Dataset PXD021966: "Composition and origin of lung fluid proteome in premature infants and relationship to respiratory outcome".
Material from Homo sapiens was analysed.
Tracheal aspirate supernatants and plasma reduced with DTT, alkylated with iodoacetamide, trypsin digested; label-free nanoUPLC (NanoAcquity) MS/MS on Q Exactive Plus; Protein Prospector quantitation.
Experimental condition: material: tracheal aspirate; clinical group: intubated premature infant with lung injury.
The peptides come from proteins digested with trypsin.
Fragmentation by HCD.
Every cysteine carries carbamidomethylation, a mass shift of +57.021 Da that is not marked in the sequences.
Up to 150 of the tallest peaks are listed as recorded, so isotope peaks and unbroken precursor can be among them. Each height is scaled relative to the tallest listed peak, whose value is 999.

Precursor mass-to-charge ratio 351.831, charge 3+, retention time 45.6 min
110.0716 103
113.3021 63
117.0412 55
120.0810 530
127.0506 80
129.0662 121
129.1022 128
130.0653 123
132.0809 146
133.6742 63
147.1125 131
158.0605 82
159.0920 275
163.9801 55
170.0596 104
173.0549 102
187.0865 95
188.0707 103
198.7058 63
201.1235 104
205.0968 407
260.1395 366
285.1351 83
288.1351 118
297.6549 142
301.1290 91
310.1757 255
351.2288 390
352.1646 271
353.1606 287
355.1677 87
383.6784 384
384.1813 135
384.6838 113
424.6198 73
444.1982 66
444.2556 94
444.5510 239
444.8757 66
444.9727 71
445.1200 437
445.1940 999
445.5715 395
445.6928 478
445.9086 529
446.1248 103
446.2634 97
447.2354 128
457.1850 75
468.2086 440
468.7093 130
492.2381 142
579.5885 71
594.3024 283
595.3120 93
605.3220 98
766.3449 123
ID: TWGDFHYK
Confidence in the match: confident, 99%
Other contenders: none found
Molecular formula: C51H64N12O13; Calculated mass: 1052.4716 Da; Share of listed intensity explained: 36%; Cleavages seen: 6 of 7; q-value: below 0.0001; Protein's organism: Homo sapiens; Precursor neutral mass: 1052.471 Da; Termini: one end was not made by the enzyme
Marked peaks: 110.0716 [Imm-H]; 120.0810 [Imm-F]; 129.1022 [y1-H2O+]; 147.1125 [y1+]; 159.0920 [Imm-W]; 260.1395 [a2+]; 288.1351 [b2+]; 297.6549 [y4++]; 310.1757 [y2+]; 355.1677 [y5++]; 383.6784 [y6++]; 384.1813 [y6++ 13C]; 384.6838 [y6++ 13C2]; 447.2354 [y3+]; 457.1850 [int. GDFH]; 468.2086 [y7-NH3++]; 468.7093 [y7-NH3++ 13C]; 594.3024 [y4+]; 766.3449 [y6+]